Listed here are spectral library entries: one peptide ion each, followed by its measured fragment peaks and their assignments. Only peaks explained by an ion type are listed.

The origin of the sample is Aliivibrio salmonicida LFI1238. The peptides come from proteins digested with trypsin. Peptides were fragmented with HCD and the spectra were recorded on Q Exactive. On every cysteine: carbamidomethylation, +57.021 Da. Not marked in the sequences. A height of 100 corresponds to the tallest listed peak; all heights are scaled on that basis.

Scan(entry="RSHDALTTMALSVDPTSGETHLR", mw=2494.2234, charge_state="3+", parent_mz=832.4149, peak_list={175.119: (6, "y1"), 225.098: (10, "internal-SH"), 284.136: (7, "b5^2+"), 340.677: (6, "b6^2+"), 382.195: (7, "b7-18^2+"), 391.202: (7, "b7^2+"), 432.720: (52, "b8-18^2+"), 441.725: (28, "b8^2+"), 496.226: (12, "b4"), 498.240: (28, "b9-18^2+"), 499.258: (23, "y9^2+"), 507.245: (24, "b9^2+"), 526.310: (12, "y4"), 542.764: (43, "b10^2+"), 567.264: (7, "b5"), 599.306: (5, "b11^2+"), 633.816: (20, "b12-18^2+"), 680.347: (13, "b6"), 712.372: (10, "y6"), 781.394: (8, "b7"), 799.405: (19, "y7"), 864.432: (9, "b8-18"), 882.442: (14, "b8"), 900.452: (12, "y8"), 979.497: (6, "y9-18"), 997.505: (100, "y9"), 1013.483: (11, "b9"), 1056.525: (6, "a10"), 1084.520: (20, "b10"), 1112.533: (37, "y10"), 1197.609: (6, "b11"), 1211.604: (9, "y11"), 1298.633: (18, "y12"), 1411.712: (6, "y13"), 1498.732: (13, "b14")})
Match confidence: 0.99

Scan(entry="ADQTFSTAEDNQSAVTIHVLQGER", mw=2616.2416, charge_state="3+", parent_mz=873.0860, peak_list={187.071: (24, "b2"), 212.103: (25, "internal-QT-18"), 230.113: (15, "internal-QT"), 244.093: (20, "internal-DQ"), 315.130: (30, "b3"), 361.183: (27, "y3"), 398.167: (35, "b4-18"), 416.177: (26, "b4"), 489.242: (28, "y4"), 545.236: (15, "b5-18"), 602.326: (58, "y5"), 701.394: (38, "y6"), 776.416: (17, "y14^2+"), 833.935: (12, "y15^2+"), 838.453: (100, "y7"), 933.969: (15, "y17^2+"), 951.537: (30, "y8"), 984.492: (12, "y18^2+"), 984.995: (16, "y18^2+ isotope"), 1028.009: (23, "y19^2+"), 1052.585: (85, "y9"), 1101.542: (13, "y20^2+"), 1151.654: (42, "y10"), 1222.691: (33, "y11"), 1309.723: (47, "y12")})
Match confidence: 0.99

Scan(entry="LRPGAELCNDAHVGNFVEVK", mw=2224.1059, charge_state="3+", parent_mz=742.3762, peak_list={209.103: (22, "internal-AH"), 228.170: (13, "y2-18"), 246.181: (86, "y2"), 253.166: (89, "b2-17"), 270.192: (53, "b2"), 319.139: (16, "internal-GNF"), 355.160: (12, "internal-PGAE"), 357.213: (36, "y3-18"), 375.223: (20, "y3"), 418.207: (14, "internal-VGNF"), 514.780: (27, "y9^2+"), 550.297: (15, "y10^2+"), 624.346: (31, "b6"), 667.817: (73, "b12^2+"), 717.351: (31, "b13^2+"), 737.429: (23, "b7"), 745.862: (15, "b14^2+"), 792.425: (74, "y7"), 802.883: (58, "b15^2+"), 876.417: (67, "b16^2+"), 891.494: (48, "y8"), 925.952: (28, "b17^2+"), 990.473: (54, "b18^2+"), 1028.550: (21, "y9"), 1126.530: (100, "b10"), 1197.568: (85, "b11"), 1334.626: (13, "b12")})
Match confidence: 0.99

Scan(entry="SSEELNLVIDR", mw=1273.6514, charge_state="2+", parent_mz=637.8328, peak_list={102.055: (83, "immonium E"), 147.076: (43, "a2"), 157.061: (45, "b2-18"), 158.093: (9, "y1-17"), 175.071: (46, "b2"), 175.119: (100, "y1"), 189.087: (11, "internal-SE-28"), 199.071: (23, "internal-SE-18"), 217.082: (22, "internal-SE"), 228.134: (21, "internal-LN"), 231.098: (13, "internal-EE-28"), 241.082: (22, "internal-EE-18"), 259.092: (42, "internal-EE"), 286.103: (56, "b3-18"), 290.146: (32, "y2"), 304.114: (20, "b3"), 346.125: (15, "internal-SEE"), 403.230: (62, "y3"), 415.145: (13, "b4-18"), 433.156: (23, "b4"), 502.298: (73, "y4"), 615.382: (41, "y5"), 729.425: (79, "y6"), 842.509: (50, "y7"), 971.551: (26, "y8")})
Match confidence: 0.99

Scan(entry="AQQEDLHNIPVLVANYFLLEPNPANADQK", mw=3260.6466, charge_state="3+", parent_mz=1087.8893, peak_list={227.175: (9, "internal-LL"), 243.134: (12, "internal-LE"), 258.145: (10, "y2-17"), 275.171: (10, "y2"), 283.141: (13, "internal-NPA"), 310.212: (22, "internal-IPV"), 328.162: (12, "b3"), 349.150: (9, "internal-ANY"), 461.236: (12, "y4"), 469.204: (17, "internal-PANAD"), 575.280: (14, "y5"), 623.316: (17, "b11^2+"), 679.856: (14, "b12^2+"), 729.385: (12, "b13^2+"), 743.368: (44, "y7"), 903.463: (15, "b16^2+"), 903.964: (19, "b16^2+ isotope"), 936.414: (13, "b8"), 937.425: (14, "b8 isotope"), 954.464: (100, "y9"), 1049.502: (43, "b9"), 1065.493: (14, "y10-18"), 1083.506: (22, "y10"), 1196.590: (18, "y11"), 1245.619: (10, "b11"), 1246.626: (10, "b11 isotope"), 1309.670: (14, "y12"), 1358.708: (9, "b12"), 1457.769: (16, "b13")})
Match confidence: 0.99

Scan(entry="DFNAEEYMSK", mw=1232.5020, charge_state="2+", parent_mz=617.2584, peak_list={87.056: (14, "immonium N"), 88.040: (12, "a1"), 102.055: (7, "immonium E"), 104.053: (8, "immonium M"), 120.081: (50, "immonium F"), 129.102: (23, "y1-18"), 130.086: (9, "y1-17"), 136.076: (18, "immonium Y"), 147.113: (15, "y1"), 158.092: (7, "internal-NA-28"), 173.092: (4, "internal-AE-28"), 186.087: (6, "internal-NA"), 201.087: (6, "internal-AE"), 216.134: (4, "y2-18"), 234.145: (20, "y2"), 235.107: (100, "a2"), 245.092: (3, "b2-18"), 259.092: (4, "internal-EE"), 262.118: (4, "internal-FN"), 263.102: (14, "b2"), 365.185: (10, "y3"), 377.145: (5, "b3"), 528.249: (8, "y4"), 657.290: (7, "y5"), 786.333: (8, "y6"), 857.369: (6, "y7"), 971.415: (5, "y8")})
Match confidence: 0.99